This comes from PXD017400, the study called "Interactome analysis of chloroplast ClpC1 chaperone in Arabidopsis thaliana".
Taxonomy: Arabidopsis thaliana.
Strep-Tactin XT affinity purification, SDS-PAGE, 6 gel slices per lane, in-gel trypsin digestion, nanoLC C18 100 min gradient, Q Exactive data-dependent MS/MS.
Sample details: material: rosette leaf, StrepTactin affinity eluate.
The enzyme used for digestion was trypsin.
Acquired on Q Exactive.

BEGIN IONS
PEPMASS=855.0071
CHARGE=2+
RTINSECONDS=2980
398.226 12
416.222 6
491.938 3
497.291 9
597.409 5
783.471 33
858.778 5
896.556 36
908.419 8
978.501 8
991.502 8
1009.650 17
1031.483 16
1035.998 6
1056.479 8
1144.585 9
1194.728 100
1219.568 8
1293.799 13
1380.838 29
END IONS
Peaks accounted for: {"y11+": 1194.728, "y8+": 896.556, "y7+": 783.471, "y13+": 1380.838, "y9+": 1009.650, "y12+": 1293.799, "b4+": 416.222, "y5+": 597.409}
First choice: SLQSVGQIIGEVLRPL, probability 90%
Formula: C76H133N21O23
Calculated mass: 1707.9883 Da
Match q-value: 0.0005
Peptide ends: one end was not made by the enzyme
Residues the ladder does not order: S1-Q3, G6-Q7, G10-E11, V12-L16